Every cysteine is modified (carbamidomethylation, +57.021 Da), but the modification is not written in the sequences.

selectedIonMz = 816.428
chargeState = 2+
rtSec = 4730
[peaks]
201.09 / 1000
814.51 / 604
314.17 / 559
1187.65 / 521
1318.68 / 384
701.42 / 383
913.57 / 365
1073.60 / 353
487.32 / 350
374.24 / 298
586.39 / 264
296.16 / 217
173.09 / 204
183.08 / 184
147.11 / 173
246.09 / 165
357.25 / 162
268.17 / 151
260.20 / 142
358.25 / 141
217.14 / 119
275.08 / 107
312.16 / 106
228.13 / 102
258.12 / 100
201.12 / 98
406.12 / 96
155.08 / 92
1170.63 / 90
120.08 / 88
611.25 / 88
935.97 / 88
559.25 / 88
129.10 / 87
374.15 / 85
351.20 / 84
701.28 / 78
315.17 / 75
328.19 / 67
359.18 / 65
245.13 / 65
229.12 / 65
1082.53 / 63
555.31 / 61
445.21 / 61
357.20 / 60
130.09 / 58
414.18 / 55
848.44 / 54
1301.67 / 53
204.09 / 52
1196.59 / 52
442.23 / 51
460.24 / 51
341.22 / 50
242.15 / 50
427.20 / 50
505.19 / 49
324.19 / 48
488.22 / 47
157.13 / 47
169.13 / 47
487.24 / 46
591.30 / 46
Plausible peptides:
  EAIMNCVIDVLNLK, 0.99
Calculated mass: 1630.8422 Da
Bond coverage: 12 of 13
Taxon: Psylliodes chrysocephalus
Precursor neutral mass: 1630.841 Da
Order not shown by the fragments: E1-A2
Interpreted peaks: 129.10: y1-H2O+; 130.09: y1-NH3+; 147.11: y1+; 173.09: a2+; 183.08: b2-H2O+; 201.09: b2+; 201.12: int ID-CO; 217.14: int IM-CO; 228.13: int LN; 229.12: int ID; 245.13: int IM; 246.09: int MN; 260.20: y2+; 275.08: int NC; 296.16: b3-H2O+; 314.17: b3+; 328.19: int VID; 341.22: int LNL; 359.18: int IMN; 374.15: int NCV; 374.24: y3+; 406.12: int MNC; 427.20: b4-H2O+; 442.23: int DVLN; 445.21: b4+; 487.32: y4+; 488.22: int CVID; 505.19: int MNCV; 559.25: b5+; 586.39: y5+; 701.42: y6+; 814.51: y7+; 913.57: y8+; 1073.60: y9+; 1170.63: y10-NH3+; 1187.65: y10+; 1301.67: y11-NH3+; 1318.68: y11+

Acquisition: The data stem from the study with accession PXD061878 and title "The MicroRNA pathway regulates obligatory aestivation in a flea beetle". Organism of origin: Psylliodes chrysocephalus. Recorded for this sample: material: whole body, adult females (pool of 4). Peptides were generated by digestion with trypsin. Which instrument and fragmentation? Q Exactive and HCD.